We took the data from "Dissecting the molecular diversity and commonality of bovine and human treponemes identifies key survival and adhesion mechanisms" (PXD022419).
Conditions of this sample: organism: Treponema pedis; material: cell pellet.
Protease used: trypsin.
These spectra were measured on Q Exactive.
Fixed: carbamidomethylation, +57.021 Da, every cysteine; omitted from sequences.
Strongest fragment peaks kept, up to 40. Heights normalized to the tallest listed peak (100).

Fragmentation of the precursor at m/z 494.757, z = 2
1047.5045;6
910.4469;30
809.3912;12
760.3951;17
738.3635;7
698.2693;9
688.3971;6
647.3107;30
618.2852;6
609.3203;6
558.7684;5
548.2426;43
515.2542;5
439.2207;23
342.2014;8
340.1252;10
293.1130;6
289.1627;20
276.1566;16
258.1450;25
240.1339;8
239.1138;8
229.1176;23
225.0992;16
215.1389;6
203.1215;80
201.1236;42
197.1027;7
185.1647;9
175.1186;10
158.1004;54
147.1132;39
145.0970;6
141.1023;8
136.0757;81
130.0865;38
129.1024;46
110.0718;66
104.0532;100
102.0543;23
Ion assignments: y1 at 175.1186 | y3 at 289.1627 | y6 at 548.2426 | y7 at 647.3107 | y8 at 760.3951 | b2 at 229.1176 | b3 at 342.2014 | a2 at 201.1236
ID: DIIVSGDGGR (0.99)
Modifications: none; Backbone bonds with an ion: 5 of 9; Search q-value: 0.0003; Precursor neutral mass: 987.499 Da; Order not shown by the fragments: D1-I2, S5-D7
Likely co-fragmented peptide: MVDSHTAEGLYEK (3+), giving y1 at 147.1132 | y2 at 276.1566 | y3 at 439.2207 | y5 at 609.3203 | y6 at 738.3635 | y8 at 910.4469 | y9 at 1047.5045